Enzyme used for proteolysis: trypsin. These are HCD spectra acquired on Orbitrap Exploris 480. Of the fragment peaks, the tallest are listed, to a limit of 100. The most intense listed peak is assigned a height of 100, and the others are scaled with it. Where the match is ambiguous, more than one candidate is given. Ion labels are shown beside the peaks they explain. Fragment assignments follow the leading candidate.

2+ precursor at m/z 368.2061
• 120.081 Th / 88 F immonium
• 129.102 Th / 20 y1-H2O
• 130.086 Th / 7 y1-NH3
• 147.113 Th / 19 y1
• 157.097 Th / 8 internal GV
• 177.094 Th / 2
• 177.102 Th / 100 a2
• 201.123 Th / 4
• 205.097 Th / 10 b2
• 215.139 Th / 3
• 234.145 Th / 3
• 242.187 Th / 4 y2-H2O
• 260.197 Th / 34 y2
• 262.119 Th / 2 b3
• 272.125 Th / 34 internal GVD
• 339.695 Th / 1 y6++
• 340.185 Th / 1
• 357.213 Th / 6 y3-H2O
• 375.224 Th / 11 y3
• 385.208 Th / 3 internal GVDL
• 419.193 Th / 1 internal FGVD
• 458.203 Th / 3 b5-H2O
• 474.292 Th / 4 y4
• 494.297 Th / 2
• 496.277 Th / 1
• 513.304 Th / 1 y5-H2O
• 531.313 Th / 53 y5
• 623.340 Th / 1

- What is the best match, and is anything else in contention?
  GFGVDLK 0.99

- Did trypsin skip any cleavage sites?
  Missed sites: 0.

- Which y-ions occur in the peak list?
  y1, y2, y3, y4, y5 and y6.